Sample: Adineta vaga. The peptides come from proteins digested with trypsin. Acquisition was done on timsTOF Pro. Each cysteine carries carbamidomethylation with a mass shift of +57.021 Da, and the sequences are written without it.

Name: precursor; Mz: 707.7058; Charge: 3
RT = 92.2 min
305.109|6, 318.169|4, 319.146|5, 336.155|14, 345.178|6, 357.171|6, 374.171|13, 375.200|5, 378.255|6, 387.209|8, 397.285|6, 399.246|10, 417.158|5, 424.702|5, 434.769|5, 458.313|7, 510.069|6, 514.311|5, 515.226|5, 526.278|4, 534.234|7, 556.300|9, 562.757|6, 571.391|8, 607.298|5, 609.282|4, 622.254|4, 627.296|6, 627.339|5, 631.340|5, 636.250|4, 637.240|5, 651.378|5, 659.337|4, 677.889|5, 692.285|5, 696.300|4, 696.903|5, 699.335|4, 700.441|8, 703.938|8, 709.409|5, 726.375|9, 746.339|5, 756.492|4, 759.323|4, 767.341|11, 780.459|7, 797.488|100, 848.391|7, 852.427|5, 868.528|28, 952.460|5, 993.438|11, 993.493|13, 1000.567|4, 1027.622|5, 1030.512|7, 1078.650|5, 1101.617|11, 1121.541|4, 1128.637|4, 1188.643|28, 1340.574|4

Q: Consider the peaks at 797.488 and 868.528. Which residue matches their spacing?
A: gap=71.040; residue=alanine (A); residue mass=71.037

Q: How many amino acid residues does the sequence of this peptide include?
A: 19 residues in total.

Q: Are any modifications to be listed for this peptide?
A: The answer is no.

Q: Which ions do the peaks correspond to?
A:
- 458.313: y4
- 571.391: y5 +I
- 700.441: y6 +E
- 797.488: y7 +P
- 399.246: y7 2+
- 868.528: y8 +A
- 434.769: y8 2+
- 677.889: y12 2+
- 336.155: b3 +AYT
- 609.282: b5 +LC
- 767.341: b7 +GT
- 993.438: b9 +PE
- 780.459: y7-NH3
- 374.171: int(PEF)
- 397.285: int(IILG)

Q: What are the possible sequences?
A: AYTLCGTPEFLAPEIILGR, high, 99%